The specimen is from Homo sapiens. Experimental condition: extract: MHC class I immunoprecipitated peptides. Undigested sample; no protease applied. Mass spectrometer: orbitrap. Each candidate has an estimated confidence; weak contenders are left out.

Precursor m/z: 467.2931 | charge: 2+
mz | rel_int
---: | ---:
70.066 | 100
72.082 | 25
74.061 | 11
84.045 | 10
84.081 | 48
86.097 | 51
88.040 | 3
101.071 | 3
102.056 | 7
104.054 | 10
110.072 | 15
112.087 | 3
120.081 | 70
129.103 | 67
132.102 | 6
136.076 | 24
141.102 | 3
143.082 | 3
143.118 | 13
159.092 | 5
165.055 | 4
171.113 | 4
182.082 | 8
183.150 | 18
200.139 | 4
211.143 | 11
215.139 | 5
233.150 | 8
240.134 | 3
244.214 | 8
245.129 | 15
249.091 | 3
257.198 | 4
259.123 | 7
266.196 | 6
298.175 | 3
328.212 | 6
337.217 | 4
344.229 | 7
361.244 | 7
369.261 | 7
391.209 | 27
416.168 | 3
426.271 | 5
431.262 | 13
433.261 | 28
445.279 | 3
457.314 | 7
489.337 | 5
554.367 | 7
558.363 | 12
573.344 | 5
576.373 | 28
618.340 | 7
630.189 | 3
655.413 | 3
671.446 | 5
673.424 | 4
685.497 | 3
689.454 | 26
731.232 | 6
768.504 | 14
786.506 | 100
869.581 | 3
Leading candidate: FPLSKKTL
Est. probability: 99%
Mods: none
Calculated monoisotopic mass: 932.5695 Da
Error: +2.3 ppm
Share of listed intensity explained: 62%
Organism: Homo sapiens
Observed mass: 932.572 Da
Peak labels:
m/z 70.066: Imm-P
m/z 786.506: y7
m/z 120.081: Imm-F
m/z 86.097: Imm-L/I
m/z 84.081: Imm-K-NH3
m/z 576.373: y5
m/z 689.454: y6
m/z 183.150: int PL-CO
m/z 245.129: b2
m/z 768.504: y7-H2O
m/z 558.363: y5-H2O
m/z 211.143: int PL
m/z 74.061: Imm-T
m/z 233.150: y2
m/z 554.367: int PLSKK
m/z 361.244: y3
m/z 457.314: int LSKK
m/z 344.229: int SKK
m/z 132.102: y1
m/z 489.337: y4
m/z 573.344: b5
m/z 426.271: int PLSK
m/z 215.139: y2-H2O
m/z 671.446: y6-H2O
m/z 257.198: int KK
m/z 655.413: int PLSKKT
m/z 298.175: int PLS
m/z 445.279: int SKKT